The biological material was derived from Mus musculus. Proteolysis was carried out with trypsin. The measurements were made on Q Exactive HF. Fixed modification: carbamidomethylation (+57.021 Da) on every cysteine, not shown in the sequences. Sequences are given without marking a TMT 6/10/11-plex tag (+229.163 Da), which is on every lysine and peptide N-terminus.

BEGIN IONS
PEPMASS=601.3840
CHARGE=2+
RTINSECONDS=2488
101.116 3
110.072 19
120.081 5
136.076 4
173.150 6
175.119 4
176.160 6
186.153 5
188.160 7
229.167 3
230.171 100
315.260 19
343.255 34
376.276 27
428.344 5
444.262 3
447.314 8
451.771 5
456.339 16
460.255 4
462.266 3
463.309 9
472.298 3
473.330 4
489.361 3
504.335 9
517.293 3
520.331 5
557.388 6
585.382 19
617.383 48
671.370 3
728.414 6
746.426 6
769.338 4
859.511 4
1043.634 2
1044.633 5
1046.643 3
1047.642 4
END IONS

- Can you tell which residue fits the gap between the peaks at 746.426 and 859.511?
  Observed difference: 113.085. Matching residue: leucine or isoleucine (L/I). Residue mass: 113.084.

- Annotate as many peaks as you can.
  376.276: y1 | 463.309: y2 | 520.331: y3 | 617.383: y4 | 746.426: y5 | 859.511: y6 | 343.255: b1 | 456.339: b2 | 585.382: b3 | 728.414: y5-H2O | 315.260: a1 | 428.344: a2 | 557.388: a3 | 230.171: tag ion

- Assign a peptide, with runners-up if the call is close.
  LIEPGSK
ID confidence: almost certain
Alternative assignments: none

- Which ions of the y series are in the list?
  y1, y2, y3, y4, y5 and y6.

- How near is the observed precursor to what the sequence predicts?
  The expected m/z is 601.3815, making the error +4.2 ppm.

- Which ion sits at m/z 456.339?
  At m/z 456.339 the ion is b2, which denotes the first 2 residues (LI), charge 1+.